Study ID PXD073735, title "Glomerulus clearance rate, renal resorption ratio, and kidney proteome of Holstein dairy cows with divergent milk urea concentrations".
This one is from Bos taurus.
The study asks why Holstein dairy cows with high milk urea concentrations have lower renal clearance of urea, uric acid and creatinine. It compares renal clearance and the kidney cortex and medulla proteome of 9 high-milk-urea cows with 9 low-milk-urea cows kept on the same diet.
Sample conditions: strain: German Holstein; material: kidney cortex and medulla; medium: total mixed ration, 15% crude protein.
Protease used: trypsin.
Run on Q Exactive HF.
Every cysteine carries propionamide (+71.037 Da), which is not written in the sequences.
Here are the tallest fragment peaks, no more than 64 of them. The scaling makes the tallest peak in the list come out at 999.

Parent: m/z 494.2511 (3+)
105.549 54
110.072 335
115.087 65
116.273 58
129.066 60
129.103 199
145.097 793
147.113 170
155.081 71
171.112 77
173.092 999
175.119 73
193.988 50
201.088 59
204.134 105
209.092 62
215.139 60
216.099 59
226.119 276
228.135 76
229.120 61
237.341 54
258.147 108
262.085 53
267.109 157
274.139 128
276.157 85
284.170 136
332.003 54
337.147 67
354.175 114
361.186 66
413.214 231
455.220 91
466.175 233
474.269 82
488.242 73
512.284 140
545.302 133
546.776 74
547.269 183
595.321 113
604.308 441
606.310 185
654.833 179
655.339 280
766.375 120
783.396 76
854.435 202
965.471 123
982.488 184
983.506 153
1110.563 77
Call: TATPQQAQE(+14.02)VHEK, probability 0.90
Chemical formula: C62H101N19O23
Error: -0.2 ppm
Matched intensity: 71%
Cleavages seen: 11 of 12
Neutral mass: 1479.731 Da
Interpreted peaks: 173.092 b2; 145.097 a2; 604.308 y10²⁺; 110.072 imm(H); 655.339 y5; 226.119 internal PQ; 413.214 y3; 854.435 y7; 129.103 y1-H2O; 982.488 y8; 547.269 y9-NH3²⁺; 654.833 y11²⁺; 147.113 y1; 267.109 internal HE; 512.284 y4; 274.139 b3; 965.471 y8-NH3; 766.375 y6-NH3; 354.175 internal PQQ; 258.147 y2-H2O; 276.157 y2; 1110.563 y9; 783.396 y6; 546.776 y9-H2O²⁺; 488.242 parent-H2O³⁺; 155.081 b2-H2O